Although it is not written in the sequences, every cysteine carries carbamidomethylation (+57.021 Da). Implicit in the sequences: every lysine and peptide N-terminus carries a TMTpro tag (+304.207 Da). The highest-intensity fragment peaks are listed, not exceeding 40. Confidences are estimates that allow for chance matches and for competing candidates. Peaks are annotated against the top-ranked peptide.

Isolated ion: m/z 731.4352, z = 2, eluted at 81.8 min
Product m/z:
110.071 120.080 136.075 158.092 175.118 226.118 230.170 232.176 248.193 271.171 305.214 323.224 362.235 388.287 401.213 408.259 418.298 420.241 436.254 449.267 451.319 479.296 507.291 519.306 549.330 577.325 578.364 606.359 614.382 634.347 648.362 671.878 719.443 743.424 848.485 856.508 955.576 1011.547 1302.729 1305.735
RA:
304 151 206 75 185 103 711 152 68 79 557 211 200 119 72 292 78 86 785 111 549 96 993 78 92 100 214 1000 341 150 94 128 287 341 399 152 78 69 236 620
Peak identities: immonium Y = 136.08, tag ion = 305.21, a1 = 408.26, y4-NH3²⁺ = 420.24, b1 = 436.25, y1 = 451.32, a2 = 479.30, b2 = 507.29, a3 = 578.36, b3 = 606.36, y2 = 614.38, b4 = 719.44, y3 = 743.42, b5 = 848.49, y4 = 856.51, y5 = 955.58, b6 = 1011.55
Proposed sequence: MAVIEYK (prob. 99%)
Modifications: only the fixed ones | Mass error: +0.0 ppm | Bonds covered: 6 of 6 | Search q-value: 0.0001 | Species: Mus musculus | Order not fixed by the main ion series: none

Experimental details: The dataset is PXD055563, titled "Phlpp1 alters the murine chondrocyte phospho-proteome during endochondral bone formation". The origin of the sample is Mus musculus. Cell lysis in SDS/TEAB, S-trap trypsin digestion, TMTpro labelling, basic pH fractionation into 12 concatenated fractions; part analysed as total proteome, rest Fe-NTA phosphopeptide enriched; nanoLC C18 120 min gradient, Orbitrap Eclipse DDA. Conditions of this sample: material: chondrocytes; extract: total protein (unenriched); fraction: 12. Digested with trypsin.